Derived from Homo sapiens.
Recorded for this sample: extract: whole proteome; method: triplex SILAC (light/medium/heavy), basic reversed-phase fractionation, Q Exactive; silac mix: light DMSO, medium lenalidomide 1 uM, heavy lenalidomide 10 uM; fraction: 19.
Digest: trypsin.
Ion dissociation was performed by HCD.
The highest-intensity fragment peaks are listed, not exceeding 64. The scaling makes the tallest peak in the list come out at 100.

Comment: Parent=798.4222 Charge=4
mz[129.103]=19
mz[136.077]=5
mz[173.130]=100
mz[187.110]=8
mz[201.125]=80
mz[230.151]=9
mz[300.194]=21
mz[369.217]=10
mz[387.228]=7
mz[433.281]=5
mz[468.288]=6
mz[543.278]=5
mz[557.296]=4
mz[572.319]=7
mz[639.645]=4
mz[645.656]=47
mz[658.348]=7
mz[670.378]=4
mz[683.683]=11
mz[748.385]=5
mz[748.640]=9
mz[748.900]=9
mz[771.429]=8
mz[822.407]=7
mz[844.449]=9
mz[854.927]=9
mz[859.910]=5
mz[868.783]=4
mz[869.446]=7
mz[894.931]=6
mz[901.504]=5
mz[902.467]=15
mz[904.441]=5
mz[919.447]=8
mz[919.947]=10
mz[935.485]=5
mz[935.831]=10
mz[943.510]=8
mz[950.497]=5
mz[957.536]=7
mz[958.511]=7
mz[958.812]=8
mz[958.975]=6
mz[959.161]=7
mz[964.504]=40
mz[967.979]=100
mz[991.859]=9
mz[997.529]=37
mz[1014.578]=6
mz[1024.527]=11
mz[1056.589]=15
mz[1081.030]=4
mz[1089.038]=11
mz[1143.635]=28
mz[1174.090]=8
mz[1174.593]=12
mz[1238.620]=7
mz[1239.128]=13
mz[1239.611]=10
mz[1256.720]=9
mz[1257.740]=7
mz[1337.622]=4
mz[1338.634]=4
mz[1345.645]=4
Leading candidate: SLVSVTKEGLELPEDEEEKKKMEESKAK
Match probability: 99%
Formula: C136H232N34O51S | Precursor error: +8.5 ppm | Protein: Heat shock protein HSP 90-beta (HSP90AB1, P08238) | Taxon: Homo sapiens | Observed mass: 3189.660 Da
Fragment matches: 967.979 = y16(2+); 173.130 = a2; 201.125 = b2; 645.656 = y16(3+); 964.504 = y25(3+); 997.529 = y26(3+); 1143.635 = b11; 300.194 = b3; 129.103 = y1-H2O; 902.467 = y23(3+); 1239.128 = y21(2+) M+1; 1174.593 = y20(2+) M+1; 1024.527 = y17(2+); 1089.038 = y18(2+); 919.947 = b17-NH3(2+); 369.217 = b4-H2O; 1256.720 = b12; 991.859 = b26(3+); 854.927 = y14(2+); 230.151 = internal-TK; 919.447 = y15(2+); 187.110 = internal-VS; 1174.090 = y20(2+); 387.228 = b4; 1238.620 = y21(2+); 572.319 = b11(2+); 822.407 = y7; 468.288 = b5-H2O; 958.975 = y16-H2O(2+); 1014.578 = b10; 950.497 = y8; 935.485 = y24(3+); 433.281 = y4; 901.504 = b9; 868.783 = y22(3+)